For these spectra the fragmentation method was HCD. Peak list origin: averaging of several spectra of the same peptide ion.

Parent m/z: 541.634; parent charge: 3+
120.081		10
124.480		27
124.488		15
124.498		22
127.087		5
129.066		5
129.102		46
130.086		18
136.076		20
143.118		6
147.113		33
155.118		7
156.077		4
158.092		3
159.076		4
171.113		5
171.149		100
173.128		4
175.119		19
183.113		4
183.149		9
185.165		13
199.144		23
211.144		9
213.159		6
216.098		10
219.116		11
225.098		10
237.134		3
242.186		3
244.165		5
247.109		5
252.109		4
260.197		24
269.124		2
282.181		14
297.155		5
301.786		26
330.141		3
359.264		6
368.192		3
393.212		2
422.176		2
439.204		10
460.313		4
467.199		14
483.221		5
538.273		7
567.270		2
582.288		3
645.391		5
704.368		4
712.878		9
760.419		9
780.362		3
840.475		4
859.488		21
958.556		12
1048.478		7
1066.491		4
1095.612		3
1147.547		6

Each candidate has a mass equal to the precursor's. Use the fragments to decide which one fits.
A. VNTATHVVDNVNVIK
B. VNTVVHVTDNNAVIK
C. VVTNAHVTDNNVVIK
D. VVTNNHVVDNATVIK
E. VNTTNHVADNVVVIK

Choice D, VVTNNHVVDNATVIK. The counts of b and y ions that match are 3 for A, 3 for B, 5 for C, 12 for D and 4 for E.

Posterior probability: 99%
Peaks accounted for: 129.102: y1-H2O; 130.086: y1-NH3; 147.113: y1; 171.149: a2; 185.165: VI-CO internal; 199.144: b2; 213.159: VI internal; 216.098: TN internal; 237.134: HV internal; 242.186: y2-H2O; 252.109: NH internal; 260.197: y2; 282.181: b3-H2O; 330.141: TNN internal; 359.264: y3; 460.313: y4; 467.199: TNNH internal; 582.288: b11 2+; 645.391: y6; 704.368: y13-NH3 2+; 712.878: y13 2+; 760.419: y7; 859.488: y8; 958.556: y9; 1095.612: y10